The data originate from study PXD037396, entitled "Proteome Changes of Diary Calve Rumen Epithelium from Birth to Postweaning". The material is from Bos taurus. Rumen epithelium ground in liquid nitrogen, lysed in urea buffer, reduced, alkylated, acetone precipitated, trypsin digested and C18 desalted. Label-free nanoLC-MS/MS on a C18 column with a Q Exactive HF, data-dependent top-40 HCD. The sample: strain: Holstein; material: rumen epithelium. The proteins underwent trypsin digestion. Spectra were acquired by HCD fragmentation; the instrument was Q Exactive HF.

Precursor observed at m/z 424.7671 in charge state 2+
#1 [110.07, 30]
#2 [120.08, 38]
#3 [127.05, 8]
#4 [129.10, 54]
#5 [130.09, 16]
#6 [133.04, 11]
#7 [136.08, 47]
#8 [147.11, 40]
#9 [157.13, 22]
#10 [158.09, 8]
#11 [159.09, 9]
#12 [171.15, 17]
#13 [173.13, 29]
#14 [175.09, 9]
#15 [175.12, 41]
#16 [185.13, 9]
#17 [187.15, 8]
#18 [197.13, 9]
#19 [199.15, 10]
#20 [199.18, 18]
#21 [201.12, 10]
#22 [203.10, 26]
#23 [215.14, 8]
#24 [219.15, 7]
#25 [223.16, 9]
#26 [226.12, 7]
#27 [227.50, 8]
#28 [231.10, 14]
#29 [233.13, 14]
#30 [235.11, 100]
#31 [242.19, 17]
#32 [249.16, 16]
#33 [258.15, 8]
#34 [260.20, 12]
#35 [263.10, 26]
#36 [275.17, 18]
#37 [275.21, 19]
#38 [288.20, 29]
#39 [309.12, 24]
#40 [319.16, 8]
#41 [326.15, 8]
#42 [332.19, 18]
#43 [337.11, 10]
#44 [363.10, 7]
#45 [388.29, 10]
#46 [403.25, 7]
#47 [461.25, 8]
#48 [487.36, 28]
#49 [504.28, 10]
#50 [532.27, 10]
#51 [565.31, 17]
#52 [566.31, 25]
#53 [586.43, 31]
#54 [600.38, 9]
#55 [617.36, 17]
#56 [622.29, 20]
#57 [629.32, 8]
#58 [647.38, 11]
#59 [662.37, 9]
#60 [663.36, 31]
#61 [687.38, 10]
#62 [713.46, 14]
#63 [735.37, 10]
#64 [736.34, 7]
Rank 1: DFVVLKK, probability 99%
Mods: none
Formula: C41H69N9O10
Bonds covered: 5 of 6
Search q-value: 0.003
Neutral mass: 847.520 Da
Order not fixed by the main ion series: D1-F2
Peak labels:
#1 [110.07, 30] ?
#2 [120.08, 38] immonium F
#3 [127.05, 8] ?
#4 [129.10, 54] y(1)-18
#5 [130.09, 16] y(1)-17
#6 [133.04, 11] ?
#7 [136.08, 47] ?
#8 [147.11, 40] y(1)
#9 [157.13, 22] ?
#10 [158.09, 8] ?
#11 [159.09, 9] ?
#12 [171.15, 17] ?
#13 [173.13, 29] ?
#14 [175.09, 9] ?
#15 [175.12, 41] ?
#16 [185.13, 9] ?
#17 [187.15, 8] ?
#18 [197.13, 9] ?
#19 [199.15, 10] ?
#20 [199.18, 18] ?
#21 [201.12, 10] ?
#22 [203.10, 26] ?
#23 [215.14, 8] ?
#24 [219.15, 7] ?
#25 [223.16, 9] ?
#26 [226.12, 7] ?
#27 [227.50, 8] ?
#28 [231.10, 14] ?
#29 [233.13, 14] ?
#30 [235.11, 100] a(2)
#31 [242.19, 17] ?
#32 [249.16, 16] ?
#33 [258.15, 8] ?
#34 [260.20, 12] ?
#35 [263.10, 26] b(2)
#36 [275.17, 18] ?
#37 [275.21, 19] y(2)
#38 [288.20, 29] ?
#39 [309.12, 24] ?
#40 [319.16, 8] ?
#41 [326.15, 8] ?
#42 [332.19, 18] ?
#43 [337.11, 10] ?
#44 [363.10, 7] ?
#45 [388.29, 10] y(3)
#46 [403.25, 7] ?
#47 [461.25, 8] ?
#48 [487.36, 28] y(4)
#49 [504.28, 10] ?
#50 [532.27, 10] ?
#51 [565.31, 17] ?
#52 [566.31, 25] ?
#53 [586.43, 31] y(5)
#54 [600.38, 9] ?
#55 [617.36, 17] ?
#56 [622.29, 20] ?
#57 [629.32, 8] ?
#58 [647.38, 11] ?
#59 [662.37, 9] ?
#60 [663.36, 31] ?
#61 [687.38, 10] ?
#62 [713.46, 14] ?
#63 [735.37, 10] ?
#64 [736.34, 7] ?